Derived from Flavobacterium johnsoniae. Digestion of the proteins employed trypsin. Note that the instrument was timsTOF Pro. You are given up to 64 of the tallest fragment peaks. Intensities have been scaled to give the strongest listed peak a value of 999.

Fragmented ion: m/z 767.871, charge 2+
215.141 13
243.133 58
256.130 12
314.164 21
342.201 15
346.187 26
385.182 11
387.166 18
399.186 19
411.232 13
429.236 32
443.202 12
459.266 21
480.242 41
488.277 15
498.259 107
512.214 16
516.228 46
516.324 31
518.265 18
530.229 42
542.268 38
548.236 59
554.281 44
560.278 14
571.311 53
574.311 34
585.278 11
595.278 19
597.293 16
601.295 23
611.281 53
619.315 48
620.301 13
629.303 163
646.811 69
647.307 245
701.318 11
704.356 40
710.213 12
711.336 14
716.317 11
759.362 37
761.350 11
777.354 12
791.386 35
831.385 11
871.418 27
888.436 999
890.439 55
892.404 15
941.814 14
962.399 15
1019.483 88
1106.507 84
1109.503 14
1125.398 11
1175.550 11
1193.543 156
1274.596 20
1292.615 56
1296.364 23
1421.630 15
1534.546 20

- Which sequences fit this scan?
  LEVSSMPSMNLNGR (0.99)

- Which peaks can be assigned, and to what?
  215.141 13 a2+
243.133 58 b2+
256.130 12 n/a
314.164 21 n/a
342.201 15 b3+
346.187 26 y3+
385.182 11 n/a
387.166 18 n/a
399.186 19 n/a
411.232 13 b4-H2O+
429.236 32 b4+
443.202 12 n/a
459.266 21 y4+
480.242 41 n/a
488.277 15 n/a
498.259 107 b5-H2O+
512.214 16 n/a
516.228 46 n/a
516.324 31 n/a
518.265 18 n/a
530.229 42 n/a
542.268 38 n/a
548.236 59 n/a
554.281 44 n/a
560.278 14 n/a
571.311 53 n/a
574.311 34 n/a
585.278 11 n/a
595.278 19 n/a
597.293 16 n/a
601.295 23 n/a
611.281 53 n/a
619.315 48 a6+
620.301 13 n/a
629.303 163 b6-H2O+
646.811 69 y12++
647.307 245 b6+
701.318 11 n/a
704.356 40 y6+
710.213 12 n/a
711.336 14 y13++
716.317 11 n/a
759.362 37 p-NH3++
761.350 11 n/a
777.354 12 n/a
791.386 35 y7+
831.385 11 b8+
871.418 27 y8-NH3+
888.436 999 y8+
890.439 55 n/a
892.404 15 n/a
941.814 14 n/a
962.399 15 n/a
1019.483 88 y9+
1106.507 84 y10+
1109.503 14 n/a
1125.398 11 n/a
1175.550 11 y11-H2O+
1193.543 156 y11+
1274.596 20 y12-H2O+
1292.615 56 y12+
1296.364 23 n/a
1421.630 15 y13+
1534.546 20 n/a

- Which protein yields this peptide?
  Alpha-2-macroglobulin domain protein (SAMN05444388_101405, A0A1M5GGP9), residues 1428 to 1441; the same sequence is also encoded elsewhere (other genes: 1).

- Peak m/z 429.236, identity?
  Peak m/z 429.236 -> b4+: the first 4 residues (LEVS), charge 1+.

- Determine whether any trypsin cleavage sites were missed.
  None present.